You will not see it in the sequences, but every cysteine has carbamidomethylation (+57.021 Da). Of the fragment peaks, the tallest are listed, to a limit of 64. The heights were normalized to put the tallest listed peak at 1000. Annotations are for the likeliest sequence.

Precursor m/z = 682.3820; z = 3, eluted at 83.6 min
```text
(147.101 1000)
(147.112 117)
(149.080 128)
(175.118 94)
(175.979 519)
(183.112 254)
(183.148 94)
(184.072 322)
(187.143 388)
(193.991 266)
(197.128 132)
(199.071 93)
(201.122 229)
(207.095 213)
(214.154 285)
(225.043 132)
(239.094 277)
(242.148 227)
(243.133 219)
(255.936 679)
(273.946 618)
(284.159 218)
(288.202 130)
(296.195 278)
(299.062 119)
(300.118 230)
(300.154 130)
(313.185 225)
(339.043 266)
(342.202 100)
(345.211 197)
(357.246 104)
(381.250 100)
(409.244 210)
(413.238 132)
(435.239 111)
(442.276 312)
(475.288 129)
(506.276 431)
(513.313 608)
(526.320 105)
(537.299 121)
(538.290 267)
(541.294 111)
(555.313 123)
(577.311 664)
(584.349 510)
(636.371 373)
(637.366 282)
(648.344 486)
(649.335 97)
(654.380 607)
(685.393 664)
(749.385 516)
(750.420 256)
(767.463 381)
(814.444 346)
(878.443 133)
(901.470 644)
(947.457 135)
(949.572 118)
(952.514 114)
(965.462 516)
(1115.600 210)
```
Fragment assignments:
577.311	y5
685.393	y7-CH4SO
901.470	y9-CH4SO
513.313	y5-CH4SO
654.380	b6
749.385	y7
965.462	y9
584.349	y6-CH4SO
648.344	y6
506.276	y4
767.463	b7
636.371	b6-H2O
814.444	y8-CH4SO
442.276	y4-CH4SO
214.154	a2
538.290	b5-NH3
242.148	b2
313.185	b3
409.244	b4-NH3
1115.600	y11-CH4SO
947.457	y9-H2O
878.443	y8
413.238	int ALEV
288.202	y2
555.313	b5
537.299	b5-H2O
949.572	b9-H2O
435.239	y3
342.202	int LEV
175.118	y1
Match: QLALEVIVTLSETAAAM[Oxidation]LR (99%)
PTMs: oxidation on M17 | Elemental formula: C89H157N23O29S | Precursor mass error: +0.2 ppm | Explained intensity: 53% | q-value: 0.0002 | Precursor neutral mass: 2044.124 Da | Order not fixed by the main ion series: Q1-L2, L4-E5, V8-L10

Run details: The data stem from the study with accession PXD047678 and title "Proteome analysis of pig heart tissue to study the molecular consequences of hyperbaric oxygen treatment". This one is from Sus scrofa domesticus. Recorded for this sample: material: heart tissue (left ventricle); treatment: control (normobaric ventilation); extract: Triton X-100 insoluble pellet (myofilaments). Proteolysis: trypsin. The instrument in this experiment was Q Exactive; ions were fragmented by HCD.